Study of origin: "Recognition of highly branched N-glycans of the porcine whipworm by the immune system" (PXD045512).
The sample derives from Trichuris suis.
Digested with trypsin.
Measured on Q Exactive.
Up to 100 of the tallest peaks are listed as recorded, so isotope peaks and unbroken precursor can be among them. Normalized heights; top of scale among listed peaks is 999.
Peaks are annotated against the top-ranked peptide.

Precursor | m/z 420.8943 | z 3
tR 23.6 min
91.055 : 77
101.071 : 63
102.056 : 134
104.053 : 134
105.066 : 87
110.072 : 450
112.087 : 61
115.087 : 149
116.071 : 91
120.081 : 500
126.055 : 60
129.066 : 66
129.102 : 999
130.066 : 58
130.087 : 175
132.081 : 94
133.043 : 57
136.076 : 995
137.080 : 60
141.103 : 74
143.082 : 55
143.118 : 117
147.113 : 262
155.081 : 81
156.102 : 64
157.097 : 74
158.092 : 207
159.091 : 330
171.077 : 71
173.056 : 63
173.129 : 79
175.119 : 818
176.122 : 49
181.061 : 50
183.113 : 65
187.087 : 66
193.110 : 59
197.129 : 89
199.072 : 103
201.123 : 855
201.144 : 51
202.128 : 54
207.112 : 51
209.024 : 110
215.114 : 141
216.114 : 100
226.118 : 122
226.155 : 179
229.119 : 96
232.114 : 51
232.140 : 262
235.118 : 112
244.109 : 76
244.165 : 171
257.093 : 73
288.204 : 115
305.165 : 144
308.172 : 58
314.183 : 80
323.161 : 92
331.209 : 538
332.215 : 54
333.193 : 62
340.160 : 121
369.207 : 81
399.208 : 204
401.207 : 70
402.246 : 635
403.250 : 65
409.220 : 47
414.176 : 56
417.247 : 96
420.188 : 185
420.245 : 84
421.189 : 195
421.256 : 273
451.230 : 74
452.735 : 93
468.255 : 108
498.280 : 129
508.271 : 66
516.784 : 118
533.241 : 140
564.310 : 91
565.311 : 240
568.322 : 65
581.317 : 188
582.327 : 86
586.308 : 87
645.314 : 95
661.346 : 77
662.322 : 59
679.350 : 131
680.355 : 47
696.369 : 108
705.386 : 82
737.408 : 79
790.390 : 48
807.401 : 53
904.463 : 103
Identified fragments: 101.071 immonium Q | 112.087 immonium R-NH3 | 136.076 immonium Y | 137.080 immonium Y iso1 | 158.092 y1-NH3+ | 175.119 y1+ | 176.122 y1+ iso1 | 201.123 a2+ | 202.128 a2+ iso1 | 215.114 y2-NH3+ | 229.119 b2+ | 232.140 y2+ | 314.183 y3-NH3+ | 331.209 y3+ | 332.215 y3+ iso1 | 340.160 int. PQN | 402.246 y4+ | 403.250 y4+ iso1 | 452.735 y8++ | 468.255 int. KPQN | 508.271 y9-NH3++ | 516.784 y9++ | 564.310 b5-H2O+ | 565.311 y5+ | 662.322 y6-NH3+ | 679.350 y6+ | 680.355 y6+ iso1 | 696.369 b6+ | 790.390 y7-NH3+ | 904.463 y8+
Proposed sequence: DIKPQNYAVGR
Estimated confidence: confident, 99%
Close rivals: none
Formula: C55H89N17O17 | Explained intensity: 42% | Bond coverage: 8 of 10 | Protein match: Protein kinase domain-containing protein (M513_07635, A0A085N8F3) | Measured neutral mass: 1259.661 Da | Order not shown by the fragments: D1-I2, P4-Q5